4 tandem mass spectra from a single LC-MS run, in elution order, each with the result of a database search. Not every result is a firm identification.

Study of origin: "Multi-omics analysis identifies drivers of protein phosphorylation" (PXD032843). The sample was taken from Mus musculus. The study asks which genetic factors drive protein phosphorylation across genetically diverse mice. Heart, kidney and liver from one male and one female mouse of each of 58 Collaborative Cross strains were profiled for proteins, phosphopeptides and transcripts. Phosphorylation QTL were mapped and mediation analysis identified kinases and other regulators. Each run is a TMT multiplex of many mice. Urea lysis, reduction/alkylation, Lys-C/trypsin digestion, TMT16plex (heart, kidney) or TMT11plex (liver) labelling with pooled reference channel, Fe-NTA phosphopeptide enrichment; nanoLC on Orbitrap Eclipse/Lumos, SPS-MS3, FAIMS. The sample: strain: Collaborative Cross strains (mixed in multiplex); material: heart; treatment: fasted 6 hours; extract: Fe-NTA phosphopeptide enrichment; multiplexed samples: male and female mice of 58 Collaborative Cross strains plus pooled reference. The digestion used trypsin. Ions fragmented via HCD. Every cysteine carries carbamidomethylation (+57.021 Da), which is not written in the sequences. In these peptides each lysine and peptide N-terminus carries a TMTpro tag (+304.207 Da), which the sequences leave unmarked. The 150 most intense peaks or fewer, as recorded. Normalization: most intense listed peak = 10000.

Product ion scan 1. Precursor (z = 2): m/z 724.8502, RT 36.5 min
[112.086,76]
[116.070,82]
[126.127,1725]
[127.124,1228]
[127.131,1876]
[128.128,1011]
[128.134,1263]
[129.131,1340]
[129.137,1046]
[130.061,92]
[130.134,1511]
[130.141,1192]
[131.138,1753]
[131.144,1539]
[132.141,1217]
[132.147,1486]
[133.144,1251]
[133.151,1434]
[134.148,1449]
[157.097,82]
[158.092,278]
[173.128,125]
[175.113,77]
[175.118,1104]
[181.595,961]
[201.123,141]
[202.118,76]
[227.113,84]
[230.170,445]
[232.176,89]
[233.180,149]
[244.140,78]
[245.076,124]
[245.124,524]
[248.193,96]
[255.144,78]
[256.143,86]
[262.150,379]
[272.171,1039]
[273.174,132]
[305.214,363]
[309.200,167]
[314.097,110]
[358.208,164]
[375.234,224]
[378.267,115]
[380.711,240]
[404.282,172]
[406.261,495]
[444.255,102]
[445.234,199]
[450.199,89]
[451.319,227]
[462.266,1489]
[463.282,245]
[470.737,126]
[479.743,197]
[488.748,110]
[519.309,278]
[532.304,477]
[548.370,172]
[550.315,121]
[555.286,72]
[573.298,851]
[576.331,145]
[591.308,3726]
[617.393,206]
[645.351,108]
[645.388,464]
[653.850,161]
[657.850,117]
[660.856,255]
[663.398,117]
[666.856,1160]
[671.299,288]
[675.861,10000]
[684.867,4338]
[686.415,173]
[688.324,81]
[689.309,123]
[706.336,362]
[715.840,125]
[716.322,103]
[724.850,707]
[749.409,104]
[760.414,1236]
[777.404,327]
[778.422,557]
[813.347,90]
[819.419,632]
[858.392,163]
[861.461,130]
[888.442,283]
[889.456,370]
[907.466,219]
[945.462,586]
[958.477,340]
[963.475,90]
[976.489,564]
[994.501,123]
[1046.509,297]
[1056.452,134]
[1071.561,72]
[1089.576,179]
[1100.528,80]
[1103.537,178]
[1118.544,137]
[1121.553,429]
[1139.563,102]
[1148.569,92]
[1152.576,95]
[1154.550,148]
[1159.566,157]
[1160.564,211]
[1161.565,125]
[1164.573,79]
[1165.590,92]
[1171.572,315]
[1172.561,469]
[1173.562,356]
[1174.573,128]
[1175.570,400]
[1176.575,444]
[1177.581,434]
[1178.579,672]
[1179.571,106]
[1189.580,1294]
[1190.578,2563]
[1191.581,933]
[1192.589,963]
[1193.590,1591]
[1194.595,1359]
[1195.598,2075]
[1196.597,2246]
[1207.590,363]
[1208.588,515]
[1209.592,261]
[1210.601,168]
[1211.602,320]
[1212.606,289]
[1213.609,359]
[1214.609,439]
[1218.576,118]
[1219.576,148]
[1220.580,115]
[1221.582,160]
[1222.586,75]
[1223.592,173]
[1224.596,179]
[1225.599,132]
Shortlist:
1. TGS(+79.97)LDESLSR, 99%
Calculated mass: 1447.6880 Da | Mass error: -1.5 ppm | Protein match: Proline rich basic protein 1 (Prob1, A0A087WR45) | Taxon: Mus musculus | Precursor neutral mass: 1447.686 Da
Peak annotations: [(675.861, "p-H3PO4++"), (591.308, "y5+"), (127.131, "tag reporter"), (131.138, "tag reporter"), (126.127, "tag reporter"), (131.144, "tag reporter"), (130.134, "tag reporter"), (462.266, "y4+"), (132.147, "tag reporter"), (134.148, "tag reporter"), (133.151, "tag reporter"), (129.131, "tag reporter"), (128.134, "tag reporter"), (133.144, "tag reporter"), (760.414, "b5-H3PO4+"), (127.124, "tag reporter"), (132.141, "tag reporter"), (130.141, "tag reporter"), (175.118, "y1+"), (129.137, "tag reporter"), (128.128, "tag reporter"), (573.298, "y5-H2O+"), (724.850, "p++"), (819.419, "y7+"), (945.462, "y9-H3PO4+"), (976.489, "b7-H3PO4+"), (245.124, "y2-NH3+"), (406.261, "b1+"), (532.304, "b3-H3PO4+"), (645.388, "b4-H3PO4+"), (262.150, "y2+"), (889.456, "b6-H3PO4+"), (305.214, "intact tag"), (706.336, "y6+"), (888.442, "y8-H3PO4+"), (158.092, "y1-NH3+"), (463.282, "b2+"), (375.234, "y3+"), (1089.576, "b8-H3PO4+"), (358.208, "y3-NH3+"), (858.392, "b5+"), (201.123, "internal SL"), (1056.452, "b7-H2O+"), (173.128, "internal SL-CO"), (715.840, "p-H2O++"), (245.076, "internal DE"), (689.309, "y6-NH3+"), (378.267, "a1+"), (444.255, "y4-H2O+"), (688.324, "y6-H2O+"), (244.140, "y2-H2O+"), (112.086, "imm R-NH3")]

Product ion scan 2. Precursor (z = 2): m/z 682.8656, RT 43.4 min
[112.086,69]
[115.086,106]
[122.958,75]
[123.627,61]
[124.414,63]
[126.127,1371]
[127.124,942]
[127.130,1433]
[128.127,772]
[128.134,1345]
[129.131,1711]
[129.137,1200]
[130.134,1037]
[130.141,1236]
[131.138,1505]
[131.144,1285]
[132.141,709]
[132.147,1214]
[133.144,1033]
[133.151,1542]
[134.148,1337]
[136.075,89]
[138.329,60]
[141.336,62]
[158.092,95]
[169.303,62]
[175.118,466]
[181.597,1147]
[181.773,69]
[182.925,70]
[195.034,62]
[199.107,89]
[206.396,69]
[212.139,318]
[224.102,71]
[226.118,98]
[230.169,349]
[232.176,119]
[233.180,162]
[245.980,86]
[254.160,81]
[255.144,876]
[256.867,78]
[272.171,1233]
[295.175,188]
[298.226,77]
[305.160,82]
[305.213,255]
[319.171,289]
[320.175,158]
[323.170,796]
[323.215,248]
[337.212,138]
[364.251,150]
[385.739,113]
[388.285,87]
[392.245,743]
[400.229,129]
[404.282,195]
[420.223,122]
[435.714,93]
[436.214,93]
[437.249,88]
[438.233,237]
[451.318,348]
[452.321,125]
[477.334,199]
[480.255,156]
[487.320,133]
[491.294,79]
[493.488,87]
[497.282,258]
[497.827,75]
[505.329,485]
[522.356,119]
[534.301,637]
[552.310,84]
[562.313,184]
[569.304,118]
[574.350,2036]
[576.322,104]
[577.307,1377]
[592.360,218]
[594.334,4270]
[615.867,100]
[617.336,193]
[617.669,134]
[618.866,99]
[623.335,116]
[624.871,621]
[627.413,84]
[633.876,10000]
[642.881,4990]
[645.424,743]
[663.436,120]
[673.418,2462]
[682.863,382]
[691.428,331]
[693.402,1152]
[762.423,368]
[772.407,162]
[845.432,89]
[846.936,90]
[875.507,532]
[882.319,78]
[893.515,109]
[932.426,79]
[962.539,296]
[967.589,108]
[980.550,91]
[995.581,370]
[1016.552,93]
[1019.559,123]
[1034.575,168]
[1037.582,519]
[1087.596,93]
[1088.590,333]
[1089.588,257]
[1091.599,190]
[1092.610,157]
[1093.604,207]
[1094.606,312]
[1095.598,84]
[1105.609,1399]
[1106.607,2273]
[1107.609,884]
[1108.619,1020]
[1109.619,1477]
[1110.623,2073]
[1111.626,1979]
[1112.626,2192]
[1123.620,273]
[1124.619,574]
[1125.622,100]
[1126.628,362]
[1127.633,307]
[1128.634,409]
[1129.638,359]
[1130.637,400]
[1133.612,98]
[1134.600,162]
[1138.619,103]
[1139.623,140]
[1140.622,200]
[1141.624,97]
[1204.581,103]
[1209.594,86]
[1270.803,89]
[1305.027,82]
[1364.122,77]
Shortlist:
1. SLS(+79.97)VPPQPR, 99%
Calculated mass: 1363.7186 Da | Mass error: -1.4 ppm | Protein match: Unconventional myosin-XVIIIa (Myo18a, A0A4Y5WWJ7) | Taxon: Mus musculus | Precursor neutral mass: 1363.717 Da
Peak annotations: [(633.876, "p-H3PO4++"), (594.334, "y5+"), (673.418, "b4-H3PO4+"), (574.350, "b3-H3PO4+"), (129.131, "tag reporter"), (133.151, "tag reporter"), (131.138, "tag reporter"), (127.130, "tag reporter"), (577.307, "y5-NH3+"), (126.127, "tag reporter"), (128.134, "tag reporter"), (134.148, "tag reporter"), (131.144, "tag reporter"), (130.141, "tag reporter"), (272.171, "y2+"), (132.147, "tag reporter"), (129.137, "tag reporter"), (693.402, "y6+"), (130.134, "tag reporter"), (133.144, "tag reporter"), (127.124, "tag reporter"), (255.144, "y2-NH3+"), (323.170, "internal PPQ"), (128.127, "tag reporter"), (392.245, "b1+"), (132.141, "tag reporter"), (875.507, "y8-H3PO4+"), (505.329, "b2+"), (175.118, "y1+"), (682.863, "p++"), (995.581, "b7-H3PO4+"), (762.423, "y7-H3PO4+"), (497.282, "y4+"), (305.213, "intact tag"), (477.334, "a2+"), (480.255, "y4-NH3+"), (364.251, "a1+"), (487.320, "b2-H2O+"), (400.229, "y3+"), (420.223, "internal PPQP"), (226.118, "internal PQ"), (158.092, "y1-NH3+"), (254.160, "y2-H2O+"), (112.086, "imm R-NH3")]

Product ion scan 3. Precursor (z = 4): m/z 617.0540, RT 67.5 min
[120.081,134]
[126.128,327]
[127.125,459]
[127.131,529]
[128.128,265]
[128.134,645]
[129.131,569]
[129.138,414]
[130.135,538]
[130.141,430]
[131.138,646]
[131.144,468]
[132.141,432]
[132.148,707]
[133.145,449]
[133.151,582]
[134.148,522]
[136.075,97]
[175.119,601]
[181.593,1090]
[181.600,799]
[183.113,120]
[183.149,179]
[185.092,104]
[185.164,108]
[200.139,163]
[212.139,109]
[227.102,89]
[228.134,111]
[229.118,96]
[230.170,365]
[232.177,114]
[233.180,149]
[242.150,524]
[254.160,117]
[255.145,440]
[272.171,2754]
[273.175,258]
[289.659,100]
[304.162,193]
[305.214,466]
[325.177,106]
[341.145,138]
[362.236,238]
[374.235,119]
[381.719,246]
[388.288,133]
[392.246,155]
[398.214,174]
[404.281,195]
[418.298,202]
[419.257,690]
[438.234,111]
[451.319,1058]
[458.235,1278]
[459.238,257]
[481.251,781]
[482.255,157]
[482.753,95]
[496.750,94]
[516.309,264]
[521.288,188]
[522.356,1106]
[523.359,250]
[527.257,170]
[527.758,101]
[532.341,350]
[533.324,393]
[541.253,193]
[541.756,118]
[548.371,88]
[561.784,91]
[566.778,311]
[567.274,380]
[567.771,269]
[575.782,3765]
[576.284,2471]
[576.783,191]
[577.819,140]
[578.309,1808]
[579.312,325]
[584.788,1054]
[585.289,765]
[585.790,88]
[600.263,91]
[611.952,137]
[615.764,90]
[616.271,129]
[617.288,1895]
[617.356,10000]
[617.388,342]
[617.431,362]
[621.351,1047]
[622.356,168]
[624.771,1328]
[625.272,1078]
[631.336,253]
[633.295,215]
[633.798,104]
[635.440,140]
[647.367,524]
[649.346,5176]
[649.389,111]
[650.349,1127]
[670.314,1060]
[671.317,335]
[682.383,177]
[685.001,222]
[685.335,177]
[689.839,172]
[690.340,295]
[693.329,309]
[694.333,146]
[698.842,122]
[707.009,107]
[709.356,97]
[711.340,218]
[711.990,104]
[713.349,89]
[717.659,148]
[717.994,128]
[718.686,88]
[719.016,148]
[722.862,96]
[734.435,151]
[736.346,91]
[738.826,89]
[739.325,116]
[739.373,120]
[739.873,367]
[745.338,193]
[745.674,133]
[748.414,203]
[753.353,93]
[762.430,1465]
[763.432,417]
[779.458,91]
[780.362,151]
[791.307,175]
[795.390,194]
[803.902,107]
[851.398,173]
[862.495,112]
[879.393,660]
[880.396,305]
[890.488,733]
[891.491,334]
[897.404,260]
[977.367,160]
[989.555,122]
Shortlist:
1. SEGALQVLDPGSRT(+79.97)PDGEPR, 80%
2. SEGALQVLDPGS(+79.97)RTPDGEPR, 20%
These differ only in where the modification sits.
Protein match: KN motif and ankyrin repeat domain-containing protein 3 (Kank3, Q9Z1P7) | Taxon: Mus musculus | Precursor neutral mass: 2464.187 Da
Peak annotations for the leading candidate: [(649.346, "b4+"), (575.782, "y11-H3PO4++"), (272.171, "y2+"), (576.284, "y11-H3PO4++ isotope"), (578.309, "b3+"), (762.430, "b5+"), (624.771, "y11++"), (458.235, "y4+"), (650.349, "b4+ isotope"), (625.272, "y11++ isotope"), (670.314, "y6+"), (621.351, "a4+"), (890.488, "b6+"), (132.148, "tag reporter"), (131.138, "tag reporter"), (128.134, "tag reporter"), (175.119, "y1+"), (133.151, "tag reporter"), (129.131, "tag reporter"), (130.135, "tag reporter"), (127.131, "tag reporter"), (242.150, "internal LQ"), (134.148, "tag reporter"), (131.144, "tag reporter"), (305.214, "intact tag"), (127.125, "tag reporter"), (133.145, "tag reporter"), (255.145, "y2-NH3+"), (132.141, "tag reporter"), (130.141, "tag reporter"), (763.432, "b5+ isotope"), (129.138, "tag reporter"), (671.317, "y6+ isotope"), (891.491, "b6+ isotope"), (126.128, "tag reporter"), (579.312, "b3+ isotope"), (128.128, "tag reporter"), (273.175, "y2+ isotope"), (459.238, "y4+ isotope"), (631.336, "b4-H2O+"), (633.295, "y12-H3PO4++"), (576.783, "y11-H3PO4++ 2nd isotope"), (521.288, "b2+"), (398.214, "internal PGSR"), (689.839, "y13-H3PO4++"), (527.257, "y10-H3PO4++"), (622.356, "a4+ isotope"), (200.139, "internal QV-CO"), (392.246, "b1+"), (734.435, "a5+"), (989.555, "b7+"), (739.373, "y14-H3PO4++"), (254.160, "y2-H2O+"), (739.325, "y13++ isotope"), (862.495, "a6+"), (228.134, "internal QV"), (633.798, "y12-H3PO4++ isotope"), (527.758, "y10-H3PO4++ isotope"), (229.118, "internal LD"), (753.353, "y7-H3PO4+"), (738.826, "y13++"), (227.102, "internal EP")]

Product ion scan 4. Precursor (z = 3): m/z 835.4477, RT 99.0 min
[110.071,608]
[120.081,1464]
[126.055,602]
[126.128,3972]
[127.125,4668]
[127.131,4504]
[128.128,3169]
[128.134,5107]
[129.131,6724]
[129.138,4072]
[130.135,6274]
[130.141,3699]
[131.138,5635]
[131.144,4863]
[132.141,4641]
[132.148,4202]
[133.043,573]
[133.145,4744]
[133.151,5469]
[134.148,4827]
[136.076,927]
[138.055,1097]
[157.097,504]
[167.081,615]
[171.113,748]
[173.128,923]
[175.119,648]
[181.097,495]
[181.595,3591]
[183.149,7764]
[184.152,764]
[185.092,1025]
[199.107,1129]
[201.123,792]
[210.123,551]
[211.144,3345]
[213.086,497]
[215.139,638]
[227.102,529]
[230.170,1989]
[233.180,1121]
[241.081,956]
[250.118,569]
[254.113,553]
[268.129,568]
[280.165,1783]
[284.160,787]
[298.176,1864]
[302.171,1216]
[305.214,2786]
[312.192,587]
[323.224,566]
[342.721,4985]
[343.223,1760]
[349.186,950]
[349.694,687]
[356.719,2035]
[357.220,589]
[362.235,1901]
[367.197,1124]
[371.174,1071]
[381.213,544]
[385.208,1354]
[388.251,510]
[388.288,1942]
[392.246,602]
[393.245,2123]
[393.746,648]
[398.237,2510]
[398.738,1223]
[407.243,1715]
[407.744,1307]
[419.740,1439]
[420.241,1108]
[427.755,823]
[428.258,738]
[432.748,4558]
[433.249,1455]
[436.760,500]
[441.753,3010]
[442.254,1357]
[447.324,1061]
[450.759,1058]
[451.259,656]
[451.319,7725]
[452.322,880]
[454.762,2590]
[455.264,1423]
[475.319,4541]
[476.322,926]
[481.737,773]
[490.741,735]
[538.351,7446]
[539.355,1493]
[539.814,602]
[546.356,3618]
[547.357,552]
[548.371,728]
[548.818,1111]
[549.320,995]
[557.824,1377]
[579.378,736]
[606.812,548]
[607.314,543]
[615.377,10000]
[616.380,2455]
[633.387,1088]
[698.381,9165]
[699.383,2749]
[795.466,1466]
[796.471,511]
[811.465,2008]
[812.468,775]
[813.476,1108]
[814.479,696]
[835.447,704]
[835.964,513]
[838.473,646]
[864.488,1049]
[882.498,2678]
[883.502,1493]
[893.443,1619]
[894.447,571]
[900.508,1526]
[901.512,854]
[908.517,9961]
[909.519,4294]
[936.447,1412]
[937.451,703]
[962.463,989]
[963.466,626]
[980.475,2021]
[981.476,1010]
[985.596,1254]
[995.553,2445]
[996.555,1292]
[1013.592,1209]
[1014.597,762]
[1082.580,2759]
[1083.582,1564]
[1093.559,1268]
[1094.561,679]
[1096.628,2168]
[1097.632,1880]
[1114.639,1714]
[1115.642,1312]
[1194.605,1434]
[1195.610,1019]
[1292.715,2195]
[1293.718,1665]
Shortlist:
1. GLAS(+79.97)PTSITPISSPLCSK, 98%
Calculated mass: 2503.3254 Da | Mass error: -1.7 ppm | Protein match: Supervillin (Svil, Q8K4L3) | Taxon: Mus musculus | Precursor neutral mass: 2503.321 Da
Peak annotations: [(615.377, "b4-H3PO4+"), (908.517, "y5+"), (698.381, "y3+"), (183.149, "internal PI-CO"), (451.319, "y1+"), (538.351, "y2+"), (129.131, "tag reporter"), (130.135, "tag reporter"), (131.138, "tag reporter"), (133.151, "tag reporter"), (128.134, "tag reporter"), (131.144, "tag reporter"), (134.148, "tag reporter"), (133.145, "tag reporter"), (127.125, "tag reporter"), (132.141, "tag reporter"), (475.319, "b2+"), (127.131, "tag reporter"), (909.519, "y5+ isotope"), (132.148, "tag reporter"), (129.138, "tag reporter"), (126.128, "tag reporter"), (130.141, "tag reporter"), (546.356, "b3+"), (211.144, "internal PI"), (128.128, "tag reporter"), (305.214, "intact tag"), (1082.580, "y7+"), (699.383, "y3+ isotope"), (454.762, "y5++"), (616.380, "b4-H3PO4+ isotope"), (995.553, "y6+"), (1292.715, "y9+"), (980.475, "b7-H2O+"), (811.465, "y4+"), (362.235, "b1+"), (298.176, "internal PIS"), (280.165, "internal PIS-H2O"), (1114.639, "b9-H3PO4+"), (1293.718, "y9+ isotope"), (893.443, "b6-H2O+"), (1083.582, "y7+ isotope"), (900.508, "b7-H3PO4+"), (539.355, "y2+ isotope"), (1194.605, "b9-H2O+"), (455.264, "y5++ isotope"), (385.208, "internal PISS"), (1115.642, "b9-H3PO4+ isotope"), (996.555, "y6+ isotope"), (1093.559, "b8-H2O+"), (302.171, "internal TSI"), (1013.592, "b8-H3PO4+"), (199.107, "internal PT"), (813.476, "b6-H3PO4+"), (371.174, "internal PLC"), (447.324, "a2+"), (185.092, "internal SP"), (1195.610, "b9-H2O+ isotope"), (981.476, "b7-H2O+ isotope"), (476.322, "b2+ isotope"), (173.128, "internal SI-CO"), (452.322, "y1+ isotope"), (901.512, "b7-H3PO4+ isotope"), (201.123, "internal SI"), (284.160, "internal TSI-H2O"), (812.468, "y4+ isotope"), (184.152, "internal PI-CO isotope"), (1014.597, "b8-H3PO4+ isotope"), (171.113, "internal PT-CO"), (835.447, "p+++"), (814.479, "b6-H3PO4+ isotope"), (349.694, "y3++"), (1094.561, "b8-H2O+ isotope"), (215.139, "internal IT"), (167.081, "internal SP-H2O"), (312.192, "internal ITP"), (133.043, "imm C(cam)"), (894.447, "b6-H2O+ isotope"), (547.357, "b3+ isotope"), (157.097, "internal SP-CO"), (181.097, "internal PT-H2O")]